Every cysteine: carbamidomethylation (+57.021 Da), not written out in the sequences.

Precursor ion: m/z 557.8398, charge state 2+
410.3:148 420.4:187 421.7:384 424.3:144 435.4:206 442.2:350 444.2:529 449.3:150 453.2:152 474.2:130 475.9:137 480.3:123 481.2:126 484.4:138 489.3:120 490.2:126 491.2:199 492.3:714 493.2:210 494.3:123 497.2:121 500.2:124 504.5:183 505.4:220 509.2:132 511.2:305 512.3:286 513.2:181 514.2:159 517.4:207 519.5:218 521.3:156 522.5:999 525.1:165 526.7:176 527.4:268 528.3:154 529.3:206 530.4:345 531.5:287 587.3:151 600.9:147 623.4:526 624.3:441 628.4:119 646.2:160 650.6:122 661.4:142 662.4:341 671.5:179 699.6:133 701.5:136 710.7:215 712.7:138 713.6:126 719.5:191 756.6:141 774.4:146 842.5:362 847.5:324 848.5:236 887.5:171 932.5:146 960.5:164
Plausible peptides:
1. R[Label:13C(6)15N(4)]LPDGIGQLK[Label:13C(6)15N(2)] 95%
PTMs: a heavy SILAC label on R1 and a heavy SILAC label on K10 | Molecular formula: C36[13C]12H85N9[15N]6O14 | Bonds covered: 5 of 9 | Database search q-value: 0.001 | Taxon: Homo sapiens | Order not shown by the fragments: R1-D4, G5-I6
Annotation:
492.3 b4
623.4 y6
662.4 b6
847.5 b8
493.2 b4 M+1
719.5 b7
960.5 b9
453.2 y4
474.2 b4-H2O

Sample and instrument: Species: Homo sapiens. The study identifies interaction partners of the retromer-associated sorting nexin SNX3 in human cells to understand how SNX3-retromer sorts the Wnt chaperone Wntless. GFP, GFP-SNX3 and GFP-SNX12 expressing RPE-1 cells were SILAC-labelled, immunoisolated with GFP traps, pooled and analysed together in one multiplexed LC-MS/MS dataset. The sample: strain: RPE-1; material: cell lysate; extract: GFP nanotrap immunoprecipitation; silac channels: GFP (light), GFP-SNX3 (medium), GFP-SNX12 (heavy). The proteins underwent trypsin digestion. Acquisition details: instrument LTQ Orbitrap Velos, fragmentation CID. Expect fragment mass errors of up to 0.5 m/z.